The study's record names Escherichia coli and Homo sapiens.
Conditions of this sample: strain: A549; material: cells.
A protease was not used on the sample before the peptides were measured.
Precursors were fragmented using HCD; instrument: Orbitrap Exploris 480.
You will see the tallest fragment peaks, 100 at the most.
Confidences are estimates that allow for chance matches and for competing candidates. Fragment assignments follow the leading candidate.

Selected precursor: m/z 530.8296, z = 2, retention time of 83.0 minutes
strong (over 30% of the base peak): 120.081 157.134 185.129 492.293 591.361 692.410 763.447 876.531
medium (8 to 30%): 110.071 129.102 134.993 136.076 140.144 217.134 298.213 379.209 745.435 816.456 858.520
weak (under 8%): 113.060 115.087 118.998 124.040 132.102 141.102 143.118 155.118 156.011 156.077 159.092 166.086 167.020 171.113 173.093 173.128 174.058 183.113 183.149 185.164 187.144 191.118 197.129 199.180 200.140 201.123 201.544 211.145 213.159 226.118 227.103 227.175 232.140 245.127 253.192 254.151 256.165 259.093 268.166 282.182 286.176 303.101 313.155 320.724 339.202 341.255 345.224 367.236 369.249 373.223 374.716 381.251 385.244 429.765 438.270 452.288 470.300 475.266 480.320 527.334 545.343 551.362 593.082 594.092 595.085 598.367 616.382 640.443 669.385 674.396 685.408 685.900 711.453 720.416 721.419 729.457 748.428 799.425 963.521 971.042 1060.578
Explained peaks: {"immonium F": 120.081, "internal LG-CO": 143.118, "a(2)": 157.134, "y(1)": 166.086, "internal LG": 171.113, "internal AT": 173.093, "internal TV-CO": 173.128, "internal TV-H2O": 183.113, "b(2)": 185.129, "internal VL-CO": 185.164, "internal LL-CO": 199.180, "internal TV": 201.123, "internal VL": 213.159, "internal LL": 227.175, "internal LAT-H2O": 268.166, "internal LAT": 286.176, "b(3)": 298.213, "a(4)": 341.255, "b(4)": 369.249, "y(7)-H2O^2": 373.223, "y(3)": 379.209, "internal LATV": 385.244, "y(8)-H2O^2": 429.765, "b(5)-H2O": 452.288, "b(5)": 470.300, "y(4)-NH3": 475.266, "y(4)": 492.293, "y(5)": 591.361, "y(6)-H2O": 674.396, "y(6)": 692.410, "y(7)-H2O": 745.435, "y(7)": 763.447, "y(8)-H2O": 858.520, "y(8)": 876.531}
Potential peptides:
1. ALLATVLGRF: firm
Elemental formula: C50H85N13O12
Calculated mass: 1059.6441 Da
Precursor error: +0.5 ppm
Matched intensity: 70%
Neutral mass: 1059.645 Da